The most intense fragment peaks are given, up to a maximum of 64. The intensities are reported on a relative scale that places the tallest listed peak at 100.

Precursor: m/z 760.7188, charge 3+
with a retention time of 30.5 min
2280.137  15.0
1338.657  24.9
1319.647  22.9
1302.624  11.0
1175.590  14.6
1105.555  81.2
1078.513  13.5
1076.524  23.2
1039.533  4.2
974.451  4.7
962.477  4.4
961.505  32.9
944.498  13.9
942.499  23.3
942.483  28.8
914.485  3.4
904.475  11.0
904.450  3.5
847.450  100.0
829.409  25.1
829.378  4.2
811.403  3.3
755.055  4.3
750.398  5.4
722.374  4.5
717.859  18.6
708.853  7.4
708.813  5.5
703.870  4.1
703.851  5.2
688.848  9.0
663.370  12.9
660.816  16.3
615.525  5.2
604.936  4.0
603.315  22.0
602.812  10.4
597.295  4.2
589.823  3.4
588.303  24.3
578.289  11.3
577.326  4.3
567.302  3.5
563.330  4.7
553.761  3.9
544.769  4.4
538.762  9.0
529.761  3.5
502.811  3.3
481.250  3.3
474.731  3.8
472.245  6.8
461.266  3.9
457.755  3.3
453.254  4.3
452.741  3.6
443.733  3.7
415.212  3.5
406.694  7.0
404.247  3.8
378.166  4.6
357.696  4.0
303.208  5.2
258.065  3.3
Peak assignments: y3 (303.21), int(YVD) (378.17), y4 (404.25), b8-NH3^2 (406.69), b8^2 (415.21), y10-H2O^2 (443.73), y10^2 (452.74), y5 (461.27), y11-H2O^2 (472.25), y11^2 (481.25), y12-H2O^2 (529.76), y12^2 (538.76), b10-NH3^2 (544.77), y13^2 (588.30), b11^2 (602.81), y14-H2O^2 (660.82), y7 (663.37), b13^2 (688.85), y15-NH3^2 (717.86), y8 (750.40), precursor-NH3^3 (755.06), b8-H2O (811.40), b8 (829.41), y9 (847.45), y18^2 (904.45), y10 (904.48), b9 (942.48), y11 (961.51), y12 (1076.52), b10 (1105.56), y13 (1175.59), b12-NH3 (1302.62), b12 (1319.65), y14 (1338.66), precursor (2280.14)
Peptide candidates:
1. ADGTKQDLLYVDGGPSTTGTVGK | 99%
Molecular formula: C97H158N26O37
Calculated mass: 2279.1281 Da
Precursor mass error: +2.8 ppm
Protein match: Beta-ketoacyl-[acyl-carrier-protein] synthase III (fabH, Q9A8I4)
Location: 187-209
Organism: Caulobacter vibrioides
Neutral mass: 2279.135 Da
Residues whose order the peaks leave open: A1-K5, Q6-L8, V21-K23

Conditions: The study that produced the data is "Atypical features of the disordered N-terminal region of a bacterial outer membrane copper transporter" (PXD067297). Species sampled: Caulobacter vibrioides NA1000. The sample: strain: NA1000; medium: PYE. Digestion: trypsin. Analysis was carried out on timsTOF Pro.